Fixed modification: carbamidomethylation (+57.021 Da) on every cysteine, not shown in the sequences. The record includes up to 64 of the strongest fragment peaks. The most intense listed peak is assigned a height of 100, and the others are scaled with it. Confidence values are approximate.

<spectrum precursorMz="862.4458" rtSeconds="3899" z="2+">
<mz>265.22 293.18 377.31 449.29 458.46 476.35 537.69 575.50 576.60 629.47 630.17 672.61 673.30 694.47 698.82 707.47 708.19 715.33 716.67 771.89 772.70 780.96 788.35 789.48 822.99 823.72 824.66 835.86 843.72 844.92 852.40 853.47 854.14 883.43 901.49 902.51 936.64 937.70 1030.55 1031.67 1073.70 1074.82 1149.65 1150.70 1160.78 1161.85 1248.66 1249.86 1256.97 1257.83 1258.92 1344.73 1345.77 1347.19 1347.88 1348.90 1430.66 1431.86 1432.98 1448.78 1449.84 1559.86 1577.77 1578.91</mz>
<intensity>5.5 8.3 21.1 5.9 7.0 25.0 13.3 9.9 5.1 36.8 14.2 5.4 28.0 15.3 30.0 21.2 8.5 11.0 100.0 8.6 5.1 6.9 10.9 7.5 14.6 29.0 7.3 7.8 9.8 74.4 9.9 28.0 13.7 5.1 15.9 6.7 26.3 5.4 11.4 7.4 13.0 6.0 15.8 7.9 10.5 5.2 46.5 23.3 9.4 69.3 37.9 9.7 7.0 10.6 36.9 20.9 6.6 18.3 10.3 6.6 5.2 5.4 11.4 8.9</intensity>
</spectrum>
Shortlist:
#1 YESSPSHIELVVTEK[Label:13C(6)] (confidence 99%)
Modified residues: a heavy SILAC label on K15; Error: -0.1 ppm; Intensity explained: 50%; Cleavages seen: 9 of 14; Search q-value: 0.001; Observed mass: 1722.877 Da
Annotation:
293.18,b2
449.29,b4-H2O
537.69,y9²⁺
629.47,y11²⁺
694.47,y6
707.47,y13-H2O²⁺
716.67,y13²⁺
780.96,y14²⁺
788.35,b7
823.72,y7
824.66,y7 M+1
853.47,precursor-H2O²⁺
883.43,b8-H2O
901.49,b8
902.51,b8 M+1
936.64,y8
937.70,y8 M+1
1030.55,b9
1031.67,b9 M+1
1073.70,y9
1074.82,y9 M+1
1160.78,y10
1161.85,y10 M+1
1257.83,y11
1258.92,y11 M+1
1344.73,y12
1345.77,y12 M+1
1431.86,y13
1432.98,y13 M+1

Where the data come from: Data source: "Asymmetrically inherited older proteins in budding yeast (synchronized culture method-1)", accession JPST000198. Sample species: Saccharomyces cerevisiae. Sample details: material: mother cells; treatment: alpha-factor synchronization; time: one cell cycle after G1 release; fraction: fraction 5. Peptides were generated by digestion with trypsin. For these measurements the instrument was LTQ Orbitrap. The fragment scans are low resolution (about ±0.5 m/z).